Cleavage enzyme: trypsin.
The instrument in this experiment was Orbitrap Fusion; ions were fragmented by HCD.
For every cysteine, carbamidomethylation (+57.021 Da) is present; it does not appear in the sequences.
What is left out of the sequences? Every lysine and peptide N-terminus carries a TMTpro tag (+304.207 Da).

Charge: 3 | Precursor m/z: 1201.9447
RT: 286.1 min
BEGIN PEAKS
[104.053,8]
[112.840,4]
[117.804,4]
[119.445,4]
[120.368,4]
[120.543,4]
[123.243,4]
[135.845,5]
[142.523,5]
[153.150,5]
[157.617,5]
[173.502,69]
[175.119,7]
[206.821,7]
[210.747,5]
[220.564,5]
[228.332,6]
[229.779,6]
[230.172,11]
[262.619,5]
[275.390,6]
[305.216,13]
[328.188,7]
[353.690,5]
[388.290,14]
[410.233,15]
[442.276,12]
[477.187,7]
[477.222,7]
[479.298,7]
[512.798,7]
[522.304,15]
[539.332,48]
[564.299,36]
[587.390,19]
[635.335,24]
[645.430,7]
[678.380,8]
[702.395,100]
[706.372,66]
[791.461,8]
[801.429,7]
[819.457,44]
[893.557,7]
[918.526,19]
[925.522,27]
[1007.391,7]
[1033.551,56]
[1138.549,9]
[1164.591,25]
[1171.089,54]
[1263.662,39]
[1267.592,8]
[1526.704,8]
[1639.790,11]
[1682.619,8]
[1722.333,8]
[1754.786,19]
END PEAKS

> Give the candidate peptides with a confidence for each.
SGDAAIVDMVPGKPMCVESFSDYPPLGR 0.99

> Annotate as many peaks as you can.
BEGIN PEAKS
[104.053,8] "immonium M"
[112.840,4] "?"
[117.804,4] "?"
[119.445,4] "?"
[120.368,4] "?"
[120.543,4] "?"
[123.243,4] "?"
[135.845,5] "?"
[142.523,5] "?"
[153.150,5] "?"
[157.617,5] "?"
[173.502,69] "?"
[175.119,7] "y1"
[206.821,7] "?"
[210.747,5] "?"
[220.564,5] "?"
[228.332,6] "?"
[229.779,6] "?"
[230.172,11] "?"
[262.619,5] "?"
[275.390,6] "?"
[305.216,13] "cleaved tag"
[328.188,7] "int(IVD)"
[353.690,5] "?"
[388.290,14] "?"
[410.233,15] "?"
[442.276,12] "y4"
[477.187,7] "?"
[477.222,7] "?"
[479.298,7] "?"
[512.798,7] "?"
[522.304,15] "y5-NH3"
[539.332,48] "y5"
[564.299,36] "b3"
[587.390,19] "?"
[635.335,24] "b4"
[645.430,7] "?"
[678.380,8] "a5"
[702.395,100] "y6"
[706.372,66] "b5"
[791.461,8] "a6"
[801.429,7] "?"
[819.457,44] "b6"
[893.557,7] "?"
[918.526,19] "b7"
[925.522,27] "b13++"
[1007.391,7] "?"
[1033.551,56] "b8"
[1138.549,9] "y10"
[1164.591,25] "b9"
[1171.089,54] "y18++"
[1263.662,39] "b10"
[1267.592,8] "y11"
[1526.704,8] "y13"
[1639.790,11] "?"
[1682.619,8] "?"
[1722.333,8] "?"
[1754.786,19] "y15"
END PEAKS

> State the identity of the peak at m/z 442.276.
The peak at m/z 442.276 is assigned to y4, which represents the last 4 residues (PLGR), charge 1+.

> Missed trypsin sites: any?
Zero.

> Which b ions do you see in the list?
b3, b4, b5, b6, b7, b8, b9, b10 and b13.

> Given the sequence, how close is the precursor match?
+1.5 ppm, based on a calculated m/z of 1201.9429.